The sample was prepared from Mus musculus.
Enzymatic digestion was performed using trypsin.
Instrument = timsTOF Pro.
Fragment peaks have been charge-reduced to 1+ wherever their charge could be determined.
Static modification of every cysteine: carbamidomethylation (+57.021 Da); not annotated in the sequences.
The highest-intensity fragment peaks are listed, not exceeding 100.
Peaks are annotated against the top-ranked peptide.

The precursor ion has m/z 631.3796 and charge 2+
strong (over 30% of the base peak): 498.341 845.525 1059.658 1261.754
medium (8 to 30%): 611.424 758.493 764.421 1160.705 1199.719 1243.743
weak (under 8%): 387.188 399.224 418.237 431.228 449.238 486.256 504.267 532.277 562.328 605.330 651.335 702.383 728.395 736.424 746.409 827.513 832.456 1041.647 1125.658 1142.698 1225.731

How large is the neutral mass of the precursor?
The neutral mass is 1260.745 Da, from (m/z − 1.00728) × 2.

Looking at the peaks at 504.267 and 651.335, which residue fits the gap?
The gap is 147.068, which matches phenylalanine (F), residue mass 147.068.

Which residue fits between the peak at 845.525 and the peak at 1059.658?
Gap: 214.133 | Match: lysine (K) with hydroxyisobutyrylation | Residue mass: 214.132

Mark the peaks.
y(4) at 498.34, y(5) at 611.42, y(6) at 758.49, y(7) at 845.53, y(8) at 1059.66, y(9) at 1160.71, b(4) at 504.27, b(5) at 651.34, b(6) at 764.42, y(7)-H2O at 827.51, y(8)-H2O at 1041.65, y(9)-H2O at 1142.70, b(3)-H2O at 399.22, b(4)-H2O at 486.26, b(6)-H2O at 746.41, a(6) at 736.42, p at 1261.75, internal-K(+86.04)SF-H2O at 431.23, internal-K(+86.04)SF at 449.24, internal-K(+86.04)SFL at 562.33

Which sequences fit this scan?
TTK(+86.04)SFLPLLR
Assignment confidence: fairly high, 90%

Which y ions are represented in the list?
y4, y5, y6, y7, y8 and y9.